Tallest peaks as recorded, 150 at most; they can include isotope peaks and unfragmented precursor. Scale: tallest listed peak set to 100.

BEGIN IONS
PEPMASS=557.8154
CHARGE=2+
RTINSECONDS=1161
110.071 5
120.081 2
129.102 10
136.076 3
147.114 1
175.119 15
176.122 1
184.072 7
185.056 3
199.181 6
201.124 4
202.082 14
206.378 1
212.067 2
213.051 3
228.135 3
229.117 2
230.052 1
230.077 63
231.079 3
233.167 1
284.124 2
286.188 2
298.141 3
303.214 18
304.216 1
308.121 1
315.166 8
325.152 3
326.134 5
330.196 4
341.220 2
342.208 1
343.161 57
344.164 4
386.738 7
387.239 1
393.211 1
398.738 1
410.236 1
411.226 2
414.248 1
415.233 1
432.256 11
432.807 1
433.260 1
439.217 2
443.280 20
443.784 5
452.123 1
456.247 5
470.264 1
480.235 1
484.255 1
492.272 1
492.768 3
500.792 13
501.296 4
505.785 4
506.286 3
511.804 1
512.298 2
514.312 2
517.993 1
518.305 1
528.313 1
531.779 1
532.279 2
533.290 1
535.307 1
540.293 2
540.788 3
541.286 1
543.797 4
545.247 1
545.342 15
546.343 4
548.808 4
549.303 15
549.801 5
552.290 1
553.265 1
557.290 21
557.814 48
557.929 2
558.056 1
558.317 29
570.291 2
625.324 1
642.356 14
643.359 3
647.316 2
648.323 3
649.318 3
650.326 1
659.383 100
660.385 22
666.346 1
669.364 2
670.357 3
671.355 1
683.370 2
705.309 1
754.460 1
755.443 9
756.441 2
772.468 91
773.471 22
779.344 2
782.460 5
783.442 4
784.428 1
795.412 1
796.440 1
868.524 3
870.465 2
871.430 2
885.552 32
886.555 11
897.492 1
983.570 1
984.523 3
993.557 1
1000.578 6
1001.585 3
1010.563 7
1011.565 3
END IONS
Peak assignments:
175.119 → y1 +R
303.214 → y2 +K
432.256 → y3 +E
545.342 → y4 +L
659.383 → y5 +N
330.196 → y5^2+
772.468 → y6 +I
386.738 → y6^2+
885.552 → y7 +L
443.280 → y7^2+
1000.578 → y8 +D
500.792 → y8^2+
230.077 → b2 +ND
343.161 → b3 +L
456.247 → b4 +I
570.291 → b5 +N
683.370 → b6 +L
286.188 → y2-NH3
414.248 → y3-H2O
415.233 → y3-NH3
528.313 → y4-NH3
642.356 → y5-NH3
754.460 → y6-H2O
755.443 → y6-NH3
868.524 → y7-NH3
212.067 → b2-H2O
213.051 → b2-NH3
325.152 → b3-H2O
326.134 → b3-NH3
439.217 → b4-NH3
553.265 → b5-NH3
666.346 → b6-NH3
202.082 → a2
315.166 → a3
548.808 → precursor-H2O^2+
549.303 → precursor-NH3^2+
557.814 → precursor^2+
201.124 → internal DL-CO
228.135 → internal IN
229.117 → internal DL
341.220 → internal LIN
470.264 → internal INLE
176.122 → y1 M+1
231.079 → b2 M+1
304.216 → y2 M+1
344.164 → b3 M+1
387.239 → y6^2+ M+1
433.260 → y3 M+1
443.784 → y7^2+ M+1
501.296 → y8^2+ M+1
546.343 → y4 M+1
549.801 → precursor-NH3^2+ M+1
558.317 → precursor^2+ M+1
643.359 → y5-NH3 M+1
660.385 → y5 M+1
756.441 → y6-NH3 M+1
773.471 → y6 M+1
886.555 → y7 M+1
1001.585 → y8 M+1
Candidates, best first:
* NDLINLEKR (99%)
Formula: C47H83N15O16 | Bonds covered: 8 of 8 | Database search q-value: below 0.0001 | Organism: Akkermansia muciniphila | Precursor neutral mass: 1113.616 Da | Order not fixed by the main ion series: none

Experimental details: This sample is of Akkermansia muciniphila ATCC BAA-835 origin. Sample conditions: strain: MucT (ATCC BAA-835); material: cells; medium: basal medium; treatment: vehicle control; time: 21 h. The digest was prepared with trypsin. Spectra were acquired by HCD fragmentation; the instrument was Orbitrap Exploris 480.